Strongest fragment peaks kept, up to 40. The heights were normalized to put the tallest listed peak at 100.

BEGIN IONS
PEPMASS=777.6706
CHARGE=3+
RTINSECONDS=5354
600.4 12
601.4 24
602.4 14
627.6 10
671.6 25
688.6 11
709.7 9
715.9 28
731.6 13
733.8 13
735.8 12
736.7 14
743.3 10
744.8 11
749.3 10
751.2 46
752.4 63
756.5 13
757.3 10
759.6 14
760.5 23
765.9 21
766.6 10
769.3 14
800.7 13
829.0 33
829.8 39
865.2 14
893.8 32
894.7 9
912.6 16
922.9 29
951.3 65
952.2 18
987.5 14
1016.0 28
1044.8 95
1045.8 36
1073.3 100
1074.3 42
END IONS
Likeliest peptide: GEDEDEVSEAQETPDH(+57.02)AIFR (long shot, 15%); or GEDEDEVSEAQETPD(+57.02)HAIFR (long shot, 15%); or none of these (likely, 70%)
The doubt is over which residue is modified.
Neutral mass: 2329.990 Da
Explained peaks, assuming the first: y(18)+++ = 715.9, y(12)++ = 735.8, y(14)++ = 829.0, y(15)++ = 893.8, y(7) = 912.6, y(16)++ = 951.3, y(18)++ = 1073.3

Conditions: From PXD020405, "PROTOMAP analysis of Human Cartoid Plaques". Sample species: Homo sapiens. Recorded for this sample: material: carotid atherosclerotic plaque tissue; clinical group: carotid atherosclerosis; method: SDS-PAGE in-gel tryptic digest, label-free LC-MS/MS; fraction: gel band 3. enzyme=trypsin. Fragmented using CID. The fragment scans are low resolution (about ±0.5 m/z).